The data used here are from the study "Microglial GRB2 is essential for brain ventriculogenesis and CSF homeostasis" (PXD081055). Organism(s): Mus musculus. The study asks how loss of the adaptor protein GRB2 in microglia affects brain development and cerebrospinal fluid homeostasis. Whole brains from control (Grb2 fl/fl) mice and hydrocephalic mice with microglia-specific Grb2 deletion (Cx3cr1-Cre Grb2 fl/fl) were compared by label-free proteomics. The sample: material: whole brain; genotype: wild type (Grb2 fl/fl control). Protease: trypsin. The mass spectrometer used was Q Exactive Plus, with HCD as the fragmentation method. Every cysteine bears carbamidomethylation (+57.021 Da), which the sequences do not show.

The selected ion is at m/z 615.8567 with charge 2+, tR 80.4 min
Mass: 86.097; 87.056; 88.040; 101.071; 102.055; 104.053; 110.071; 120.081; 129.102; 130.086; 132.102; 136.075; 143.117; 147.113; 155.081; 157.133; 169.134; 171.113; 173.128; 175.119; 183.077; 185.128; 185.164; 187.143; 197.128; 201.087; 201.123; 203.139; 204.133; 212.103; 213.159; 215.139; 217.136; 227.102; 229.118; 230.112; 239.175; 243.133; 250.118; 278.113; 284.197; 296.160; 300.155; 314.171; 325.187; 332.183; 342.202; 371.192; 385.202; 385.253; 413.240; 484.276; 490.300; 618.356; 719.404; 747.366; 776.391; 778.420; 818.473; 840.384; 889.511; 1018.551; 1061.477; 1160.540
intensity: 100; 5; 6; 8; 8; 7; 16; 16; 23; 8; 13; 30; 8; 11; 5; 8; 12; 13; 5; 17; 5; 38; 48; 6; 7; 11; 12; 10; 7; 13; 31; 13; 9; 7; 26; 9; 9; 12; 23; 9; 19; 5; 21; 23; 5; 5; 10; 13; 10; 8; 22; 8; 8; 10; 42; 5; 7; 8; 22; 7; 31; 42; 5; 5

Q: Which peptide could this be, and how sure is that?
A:
  VLEAVTQTLTR (0.99)

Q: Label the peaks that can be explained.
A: {"y1": 175.119, "y4": 490.300, "y5": 618.356, "y6": 719.404, "y7": 818.473, "y8": 889.511, "y9": 1018.551, "b2": 213.159, "b3": 342.202, "b4": 413.240, "a2": 185.164, "LEA-18 internal": 296.160, "EAV internal": 300.155, "LEA internal": 314.171, "immonium L/I": 86.097, "immonium Q": 101.071, "immonium E": 102.055}

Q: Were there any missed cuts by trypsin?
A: There are none.

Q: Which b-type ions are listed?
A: b2, b3 and b4.